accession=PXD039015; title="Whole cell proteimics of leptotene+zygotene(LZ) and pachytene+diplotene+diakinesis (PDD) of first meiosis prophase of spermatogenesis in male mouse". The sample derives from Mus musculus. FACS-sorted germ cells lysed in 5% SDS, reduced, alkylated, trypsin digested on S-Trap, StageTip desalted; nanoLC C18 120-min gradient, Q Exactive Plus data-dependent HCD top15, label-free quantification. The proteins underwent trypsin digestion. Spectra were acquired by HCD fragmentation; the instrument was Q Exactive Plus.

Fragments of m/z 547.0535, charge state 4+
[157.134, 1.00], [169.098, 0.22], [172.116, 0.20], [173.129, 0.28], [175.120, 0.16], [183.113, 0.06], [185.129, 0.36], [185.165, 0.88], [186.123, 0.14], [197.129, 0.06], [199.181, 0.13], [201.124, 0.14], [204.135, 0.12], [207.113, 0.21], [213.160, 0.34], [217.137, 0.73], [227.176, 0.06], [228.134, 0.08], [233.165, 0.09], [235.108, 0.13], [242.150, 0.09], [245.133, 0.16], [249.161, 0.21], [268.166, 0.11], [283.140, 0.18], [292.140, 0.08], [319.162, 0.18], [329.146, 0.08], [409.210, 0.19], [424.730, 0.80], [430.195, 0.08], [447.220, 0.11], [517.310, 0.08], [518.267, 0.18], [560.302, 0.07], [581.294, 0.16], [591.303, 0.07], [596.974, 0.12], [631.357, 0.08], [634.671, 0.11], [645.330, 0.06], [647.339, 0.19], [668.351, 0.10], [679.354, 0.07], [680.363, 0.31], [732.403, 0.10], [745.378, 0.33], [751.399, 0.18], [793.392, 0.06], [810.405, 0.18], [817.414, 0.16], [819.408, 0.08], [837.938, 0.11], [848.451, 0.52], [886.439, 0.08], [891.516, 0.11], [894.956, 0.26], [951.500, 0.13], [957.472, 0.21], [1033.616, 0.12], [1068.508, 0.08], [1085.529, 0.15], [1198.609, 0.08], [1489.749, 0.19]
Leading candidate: ALVLNGKPGHLQFYSLQGDK
Estimated confidence: confident, 98%
Alternative assignments: n/a
Monoisotopic mass: 2184.1691 Da
Matched intensity: 36%
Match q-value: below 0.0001
Order not fixed by the main ion series: A1-L2, G6-K7, P8-H10, G18-D19
Labelled peaks: {"a2": 157.134, "b2": 185.129, "int PGH": 292.140, "y3": 319.162, "y4-NH3": 430.195, "y4": 447.220, "y5": 560.302, "y10-NH3 2+": 591.303, "y16 3+": 596.974, "y17 3+": 634.671, "y6": 647.339, "b19 3+": 680.363, "y13 2+": 745.378, "y7": 810.405, "y15 2+": 837.938, "y16-NH3 2+": 886.439, "y16 2+": 894.956, "y17 2+": 951.500, "y8": 957.472, "y9-NH3": 1068.508, "y9": 1085.529, "y10": 1198.609, "y13": 1489.749}